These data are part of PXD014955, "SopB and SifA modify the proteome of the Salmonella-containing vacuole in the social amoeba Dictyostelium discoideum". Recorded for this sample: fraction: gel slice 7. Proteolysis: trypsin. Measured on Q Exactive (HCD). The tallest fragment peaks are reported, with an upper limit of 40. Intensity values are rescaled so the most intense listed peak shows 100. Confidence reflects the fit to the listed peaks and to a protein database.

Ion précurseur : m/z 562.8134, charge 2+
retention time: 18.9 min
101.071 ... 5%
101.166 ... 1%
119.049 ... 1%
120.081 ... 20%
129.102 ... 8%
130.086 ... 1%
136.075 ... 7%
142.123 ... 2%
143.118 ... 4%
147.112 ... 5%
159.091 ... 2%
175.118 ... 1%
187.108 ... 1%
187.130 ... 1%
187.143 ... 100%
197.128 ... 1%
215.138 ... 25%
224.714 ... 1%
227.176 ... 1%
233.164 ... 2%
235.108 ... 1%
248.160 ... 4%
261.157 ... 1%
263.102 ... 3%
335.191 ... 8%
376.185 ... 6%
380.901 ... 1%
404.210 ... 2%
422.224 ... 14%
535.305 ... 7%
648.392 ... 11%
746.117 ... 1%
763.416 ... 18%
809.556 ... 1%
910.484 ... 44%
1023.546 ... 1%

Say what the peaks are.
120.081 → imm F
129.102 → y1-H2O
130.086 → y1-NH3
147.112 → y1
187.143 → a2
197.128 → b2-H2O
215.138 → b2
227.176 → internal LL
233.164 → internal LF-CO
235.108 → internal FD-CO
248.160 → y2
261.157 → internal LF
263.102 → internal FD
335.191 → y3
376.185 → internal LFD
404.210 → y4-H2O
422.224 → y4
535.305 → y5
648.392 → y6
763.416 → y7
910.484 → y8

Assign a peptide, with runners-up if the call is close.
TLFDLLSSTK [very high, 99%]

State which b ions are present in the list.
b2.

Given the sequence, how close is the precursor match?
m/z (calc) = 562.8135; error = -0.2 ppm.